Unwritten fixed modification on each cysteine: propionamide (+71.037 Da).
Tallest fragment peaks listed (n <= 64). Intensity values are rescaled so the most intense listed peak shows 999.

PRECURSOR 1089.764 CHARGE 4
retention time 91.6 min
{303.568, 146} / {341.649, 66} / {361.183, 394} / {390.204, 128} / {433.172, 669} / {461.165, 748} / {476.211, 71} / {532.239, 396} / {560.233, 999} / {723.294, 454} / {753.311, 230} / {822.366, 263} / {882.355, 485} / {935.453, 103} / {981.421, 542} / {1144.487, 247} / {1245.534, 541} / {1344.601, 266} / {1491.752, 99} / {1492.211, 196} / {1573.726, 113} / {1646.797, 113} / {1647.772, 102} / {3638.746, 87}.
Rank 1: [-17.0265]-QEGYVYVLEFYGTNTLEVIHVSENMLVTYVENYDGER
Reliability: fairly high, 90%
Mods: cyclisation to pyroglutamate on the N-terminus
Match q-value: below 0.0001
Measured neutral mass: 4355.027 Da
Peak identities: 361.183 = y3, 476.211 = y4, 753.311 = y6, 882.355 = y7, 981.421 = y8, 1144.487 = y9, 1245.534 = y10, 1344.601 = y11, 1646.797 = y28 2+, 461.165 = b4, 560.233 = b5, 723.294 = b6, 822.366 = b7, 935.453 = b8, 433.172 = y7-NH3 2+, 532.239 = a5, 390.204 = LEF internal

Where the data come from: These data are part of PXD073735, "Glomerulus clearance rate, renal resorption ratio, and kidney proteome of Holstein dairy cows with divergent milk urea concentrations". Sample organism: Bos taurus. Recorded for this sample: strain: German Holstein; material: kidney cortex and medulla; medium: total mixed ration, 15% crude protein. Protease: trypsin. Mass spectrometer used: Q Exactive HF.